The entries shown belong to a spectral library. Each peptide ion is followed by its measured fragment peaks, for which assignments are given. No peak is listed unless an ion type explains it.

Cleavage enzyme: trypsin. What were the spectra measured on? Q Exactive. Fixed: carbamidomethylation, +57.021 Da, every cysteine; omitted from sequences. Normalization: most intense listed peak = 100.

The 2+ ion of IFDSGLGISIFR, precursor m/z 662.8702
120.081	100 [imm. F]
1064.580	70 [y10]
692.411	46 [y6]
949.548	46 [y9]
233.165	38 [a2]
862.518	25 [y8]
522.304	13 [y4]
175.119	13 [y1]
258.145	9 [int SGL]
305.161	8 [y2-NH3]
1047.552	8 [y10-NH3]
242.077	6 [int DSG-H2O]
158.093	6 [y1-NH3]
260.087	6 [int DSG]
805.496	5 [y7]
261.160	5 [b2]
322.188	5 [y2]
201.123	5 [int IS]
350.137	4 [int FDS]
263.102	4 [int FD]
1046.559	3 [y10-H2O]
143.118	3 [int GL-CO]
171.112	2 [int GL]
175.072	2 [int DS-CO]
373.173	2 [int DSGL]
203.067	2 [int DS]
112.088	2 [imm. R-NH3]
228.135	2 [int GLG]
173.128	1 [int IS-CO]
240.135	1 [int SGL-H2O]
185.056	1 [int DS-H2O]
235.108	1 [int FD-CO]
332.126	1 [int FDS-H2O]
Assignment confidence: 99%

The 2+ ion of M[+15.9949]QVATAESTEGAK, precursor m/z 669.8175
964.460	100 [y10]
276.103	88 [b2]
375.171	61 [b3]
792.375	43 [y8]
893.428	40 [y9]
275.172	39 [y3]
311.173	38 [b3-CH4SO]
259.075	34 [b2-NH3]
592.296	33 [y6]
101.070	27 [imm. Q]
129.103	24 [y1-H2O]
404.215	21 [y4]
212.103	21 [b2-CH4SO]
505.264	21 [y5]
147.113	18 [y1]
1063.522	17 [y11]
721.336	13 [y7]
173.093	11 [int AT]
130.087	11 [y1-NH3]
201.087	5 [int AE]
946.443	5 [y10-H2O]
386.205	5 [y4-H2O]
258.092	5 [b2-H2O]
102.056	4 [imm. E]
145.097	4 [int AT-CO]
187.072	3 [int EG]
Assignment confidence: 99%

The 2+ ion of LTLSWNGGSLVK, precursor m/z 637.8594
187.144	100 [a2]
947.495	78 [y9]
197.129	57 [b2-H2O]
215.139	56 [b2]
674.386	52 [y7]
159.092	44 [imm. W]
860.463	40 [y8]
560.341	39 [y6]
1060.582	31 [y10]
147.113	27 [y1]
129.102	23 [y1-H2O]
246.181	19 [y2]
310.213	18 [b3-H2O]
130.086	15 [y1-NH3]
201.124	14 [int LS]
246.124	11 [int SW-CO]
446.298	11 [y4]
274.119	10 [int SW]
359.266	10 [y3]
503.319	10 [y5]
843.440	10 [y8-NH3]
316.125	10 [int NGGS]
657.361	10 [y7-NH3]
173.128	9 [int LS-CO]
930.471	8 [y9-NH3]
284.161	7 [int TLS-H2O]
302.170	7 [int TLS]
315.167	6 [int GGSL]
929.485	5 [y9-H2O]
301.130	5 [int WN]
229.093	4 [int NGG]
256.108	4 [int SW-H2O]
228.171	3 [y2-H2O]
115.051	3 [int GG]
172.072	2 [int NG]
415.255	2 [b4]
397.244	2 [b4-H2O]
370.149	2 [int SWN-H2O]
388.161	2 [int SWN]
1043.552	2 [y10-NH3]
183.113	2 [int LS-H2O]
Assignment confidence: 99%

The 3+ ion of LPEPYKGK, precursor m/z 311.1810
129.103	100 [y1-H2O]
592.347	38 [y5]
332.230	24 [y3]
204.135	24 [y2]
136.076	19 [imm. Y]
495.295	14 [y4]
147.113	12 [y1]
130.087	11 [y1-NH3]
314.220	7 [y3-H2O]
296.675	7 [y5^2+]
187.108	6 [y2-NH3]
703.375	5 [y6-H2O]
352.193	5 [y6-H2O^2+]
818.445	4 [y7]
183.149	3 [a2]
102.055	3 [imm. E]
101.108	3 [imm. K]
211.144	2 [b2]
315.202	1 [y3-NH3]
721.388	1 [y6]
Assignment confidence: 99%

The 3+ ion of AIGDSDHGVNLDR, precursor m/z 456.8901
157.134	100 [a2]
673.365	83 [y6]
110.072	79 [imm. H]
810.420	53 [y7]
175.120	49 [y1]
1184.534	26 [y11]
129.103	15 [int GV-CO]
616.343	13 [y5]
517.277	13 [y4]
1012.475	12 [y9]
173.056	10 [int GD]
185.129	10 [b2]
271.141	8 [int GVN]
195.089	7 [int HG]
253.093	6 [int DH]
273.120	6 [y2-NH3]
1127.510	5 [y10]
403.230	5 [y3]
340.123	5 [int SDH]
225.099	4 [int DH-CO]
242.077	4 [int GDS-H2O]
1166.516	4 [y11-H2O]
145.061	4 [int GD-CO]
656.341	4 [y6-NH3]
322.115	3 [int SDH-H2O]
112.087	3 [imm. R-NH3]
500.250	3 [y4-NH3]
228.135	3 [int NL]
497.738	3 [y9-H2O^2+]
200.140	2 [int NL-CO]
290.147	2 [y2]
157.098	2 [int GV]
397.148	2 [int SDHG]
386.203	1 [y3-NH3]
260.088	1 [int GDS]
408.202	1 [int HGVN]
167.093	1 [int HG-CO]
454.717	1 [y8-NH3^2+]
214.117	1 [int VN]
Assignment confidence: 99%